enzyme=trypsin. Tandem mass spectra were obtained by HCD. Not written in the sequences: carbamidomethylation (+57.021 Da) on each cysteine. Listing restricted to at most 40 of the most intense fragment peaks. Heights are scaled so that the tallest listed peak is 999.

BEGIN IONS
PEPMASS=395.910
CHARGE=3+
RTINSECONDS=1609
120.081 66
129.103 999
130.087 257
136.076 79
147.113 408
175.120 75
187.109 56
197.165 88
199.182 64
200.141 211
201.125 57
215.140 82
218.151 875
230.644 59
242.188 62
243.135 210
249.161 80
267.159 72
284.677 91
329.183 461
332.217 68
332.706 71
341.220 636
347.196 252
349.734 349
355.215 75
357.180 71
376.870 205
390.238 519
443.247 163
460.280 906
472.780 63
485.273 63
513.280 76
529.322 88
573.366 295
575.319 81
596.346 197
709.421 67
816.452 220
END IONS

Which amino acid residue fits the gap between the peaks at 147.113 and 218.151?
Gap of 71.038 observed, consistent with residue mass 71.037 for alanine (A).

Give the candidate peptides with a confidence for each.
1) KLKNELLEAK (confidence 90%)

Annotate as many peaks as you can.
147.113 y1; 218.151 y2; 347.196 y3; 460.280 y4; 230.644 y4++; 573.366 y5; 816.452 y7; 472.780 y8++; 529.322 y9++; 242.188 b2; 129.103 y1-H2O; 130.087 y1-NH3; 200.141 y2-H2O; 201.125 y2-NH3; 329.183 y3-H2O; 443.247 y4-NH3; 596.346 b5-NH3; 709.421 b6-NH3; 355.215 b6-NH3++; 390.238 precursor-NH3+++; 215.140 int(EL-CO); 243.135 int(EL); 357.180 int(NEL); 485.273 int(LKNE)

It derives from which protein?
Synaptotagmin-like protein 5 (SYTL5, Q8TDW5), residues 41 to 50.